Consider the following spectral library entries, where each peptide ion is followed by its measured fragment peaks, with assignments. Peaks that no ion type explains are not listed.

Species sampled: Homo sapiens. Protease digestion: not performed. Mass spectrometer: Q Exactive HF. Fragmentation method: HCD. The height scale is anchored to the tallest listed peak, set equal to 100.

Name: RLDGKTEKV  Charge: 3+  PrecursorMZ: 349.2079
74.061; 11 (imm T),
84.045; 18 (imm E-H2O),
84.082; 74 (imm K-NH3),
86.097; 100 (imm L/I),
88.040; 7 (imm D),
102.056; 39 (imm E),
112.088; 6 (imm R-NH3),
118.087; 28 (y1),
246.182; 22 (y2),
270.195; 11 (b2),
322.195; 10 (y6-H2O(2+)),
331.201; 15 (y6(2+)),
343.532; 8 (p-NH3(3+)),
368.194; 6 (b3-NH3),
385.221; 66 (b3),
442.242; 18 (b4),
464.766; 15 (b8(2+)),
476.272; 16 (y4),
570.337; 10 (b5)
How sure: 99%